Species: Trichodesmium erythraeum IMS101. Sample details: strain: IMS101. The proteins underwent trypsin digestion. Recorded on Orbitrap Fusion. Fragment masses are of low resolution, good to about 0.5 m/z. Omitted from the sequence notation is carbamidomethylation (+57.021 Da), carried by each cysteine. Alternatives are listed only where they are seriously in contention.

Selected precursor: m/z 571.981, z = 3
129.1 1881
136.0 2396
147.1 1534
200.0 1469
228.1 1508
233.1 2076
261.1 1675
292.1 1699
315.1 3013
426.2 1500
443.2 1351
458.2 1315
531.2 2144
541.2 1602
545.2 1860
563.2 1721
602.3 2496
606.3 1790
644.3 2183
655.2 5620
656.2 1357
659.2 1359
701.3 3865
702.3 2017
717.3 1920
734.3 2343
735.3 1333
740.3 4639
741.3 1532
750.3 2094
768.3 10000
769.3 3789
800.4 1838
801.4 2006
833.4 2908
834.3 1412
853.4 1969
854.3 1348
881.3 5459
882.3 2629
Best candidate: RGPDDGGLIVQYKPAK
P(correct): 0.99
Elemental formula: C76H124N22O23
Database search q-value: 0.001
Source protein: Carbohydrate-selective porin OprB (Tery_4466, Q10WC1)
Species: Trichodesmium erythraeum
Order not fixed by the main ion series: R1-D5, P14-A15
Peak annotations:
129.1  a1 or y1-H2O
136.0  imm Y
147.1  y1
200.0  y2-H2O
315.1  y3
426.2  b4 or y4-NH3
443.2  y4
541.2  b5
606.3  y5
655.2  b7
656.2  b7 isotope
717.3  y6-NH3
734.3  y6
735.3  y6 isotope
768.3  b8
769.3  b8 isotope
833.4  y7
834.3  y7 isotope
881.3  b9
882.3  b9 isotope